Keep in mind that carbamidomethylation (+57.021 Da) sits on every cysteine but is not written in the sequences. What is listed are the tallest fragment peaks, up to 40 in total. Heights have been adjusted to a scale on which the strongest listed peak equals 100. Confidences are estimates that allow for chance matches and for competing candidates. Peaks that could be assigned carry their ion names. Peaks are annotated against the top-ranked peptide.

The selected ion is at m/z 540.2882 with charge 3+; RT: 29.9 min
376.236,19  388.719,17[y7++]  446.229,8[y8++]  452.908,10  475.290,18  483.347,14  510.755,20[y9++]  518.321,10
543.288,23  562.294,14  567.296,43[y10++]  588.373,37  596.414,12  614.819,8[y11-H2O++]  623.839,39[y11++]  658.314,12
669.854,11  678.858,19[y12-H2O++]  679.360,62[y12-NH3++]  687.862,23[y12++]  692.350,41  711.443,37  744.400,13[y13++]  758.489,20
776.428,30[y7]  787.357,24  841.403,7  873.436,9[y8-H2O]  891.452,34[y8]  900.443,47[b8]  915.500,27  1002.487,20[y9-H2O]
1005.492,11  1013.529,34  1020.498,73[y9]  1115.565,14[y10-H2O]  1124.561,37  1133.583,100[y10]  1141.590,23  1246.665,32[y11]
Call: MLQILEDGRLTDSK - 0.99
Monoisotopic mass: 1617.8396 Da
Share of listed intensity explained: 58%
Peptide ends: one end was not made by the enzyme

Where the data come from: Derived from Arabidopsis thaliana. Experimental condition: material: rosette leaf, StrepTactin affinity eluate. Enzymatic digestion was performed using trypsin. Instrument used: Q Exactive.